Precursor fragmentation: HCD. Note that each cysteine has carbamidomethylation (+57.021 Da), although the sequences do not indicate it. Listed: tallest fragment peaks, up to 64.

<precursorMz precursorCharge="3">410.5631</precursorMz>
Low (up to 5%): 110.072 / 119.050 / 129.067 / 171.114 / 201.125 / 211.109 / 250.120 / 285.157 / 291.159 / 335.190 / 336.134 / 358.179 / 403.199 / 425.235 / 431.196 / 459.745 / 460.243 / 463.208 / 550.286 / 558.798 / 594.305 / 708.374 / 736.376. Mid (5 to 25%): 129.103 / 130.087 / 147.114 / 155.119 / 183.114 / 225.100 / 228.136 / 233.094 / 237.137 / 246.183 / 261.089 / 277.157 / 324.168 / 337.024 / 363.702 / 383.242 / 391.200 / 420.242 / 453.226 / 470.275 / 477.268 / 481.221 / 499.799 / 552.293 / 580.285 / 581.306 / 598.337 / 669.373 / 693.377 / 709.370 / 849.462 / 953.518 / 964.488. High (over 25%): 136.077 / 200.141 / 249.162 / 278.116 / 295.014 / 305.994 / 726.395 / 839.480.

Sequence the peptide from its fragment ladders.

The precursor m/z of 410.5631 at charge 3+ translates to a neutral mass of 1228.667 Da.

y series, C-terminal residue first, counted from water plus a proton (19.018):
y1 147.114: +128.096 = K
y2 246.183: +99.069 = V
y3 383.242: +137.059 = H
y4 470.275: +87.033 = S
y5 598.337: +128.062 = Q
y6 669.373: +71.036 = A
y7 726.395: +57.022 = G
y8 839.480: +113.085 = L/I
y9 953.518: +114.038 = N
From the last y ion up to MH+: 276.16 = a gap that fits L/I + Y (order open)

The b ions, taken from the N-terminus, build up from a proton (1.007):
b2 277.157: +276.150 = a gap that fits L/I + Y (order open)
b3 391.200: +114.043 = N

Together the steps give (276.150 Da)NLGAQSHVK, with each open stretch written as its mass. Any L could be I.

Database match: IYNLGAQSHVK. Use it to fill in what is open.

276.150 Da is IY, whose residues add up to 276.147.
The whole peptide comes to 1228.656 Da, against 1228.667 measured.

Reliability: near certain, 99%
Peak identities: 147.114 y1 | 246.183 y2 | 383.242 y3 | 470.275 y4 | 598.337 y5 | 669.373 y6 | 335.190 y6++ | 726.395 y7 | 363.702 y7++ | 839.480 y8 | 420.242 y8++ | 953.518 y9 | 477.268 y9++ | 558.798 y10++ | 277.157 b2 | 391.200 b3 | 129.103 y1-H2O | 130.087 y1-NH3 | 581.306 y5-NH3 | 291.159 y5-NH3++ | 709.370 y7-NH3 | 550.286 y10-NH3++ | 249.162 a2 | 129.067 GA internal | 171.114 LG internal | 200.141 NL-CO internal | 225.100 SH internal | 228.136 NL internal | 237.137 HV internal | 250.120 YN-CO internal | 278.116 YN internal | 285.157 NLG internal | 324.168 SHV internal | 110.072 H immonium | 136.077 Y immonium